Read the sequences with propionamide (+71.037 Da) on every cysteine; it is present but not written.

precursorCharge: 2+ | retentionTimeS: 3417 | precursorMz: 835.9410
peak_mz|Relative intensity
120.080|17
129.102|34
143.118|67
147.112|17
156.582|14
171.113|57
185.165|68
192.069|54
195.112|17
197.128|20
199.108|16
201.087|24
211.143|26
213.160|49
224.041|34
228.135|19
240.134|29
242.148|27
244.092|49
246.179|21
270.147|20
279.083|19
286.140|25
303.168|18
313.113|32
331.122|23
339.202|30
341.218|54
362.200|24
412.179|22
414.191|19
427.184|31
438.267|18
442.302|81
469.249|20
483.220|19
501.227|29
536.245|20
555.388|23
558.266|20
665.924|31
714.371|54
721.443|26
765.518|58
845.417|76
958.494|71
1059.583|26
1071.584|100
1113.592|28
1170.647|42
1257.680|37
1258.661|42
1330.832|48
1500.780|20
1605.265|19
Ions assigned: y5+ (558.266); y6+ +R (714.371); y7+ +M (845.417); y8+ +L (958.494); y9+ +L (1071.584); y10+ +V (1170.647); y11+ +S (1257.680); y13+ +DQ (1500.780); b2+ +AV (171.113); b3+ +D (286.140); b4+ +Q (414.191); b5+ +S (501.227); b10+ (1113.592); b5-H2O+ (483.220); a2+ (143.118); int DQS-H2O (313.113); int DQS (331.122)
Putative IDs: {"AVDQSVLLMRPEAEL": "99%"}
Modifications: none; Molecular formula: C72H123N19O24S; Theoretical neutral mass: 1669.8709 Da; Matched intensity: 38%; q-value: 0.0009; Protein match: Alpha-2-macroglobulin (A2M, Q7SIH1); Measured neutral mass: 1669.867 Da; Termini: one end was not made by the enzyme; Residues the ladder does not order: A1-V2, P11-L15

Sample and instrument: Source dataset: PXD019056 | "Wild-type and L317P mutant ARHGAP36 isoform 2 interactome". The sample was taken from Mus musculus. Protease for the digest: trypsin.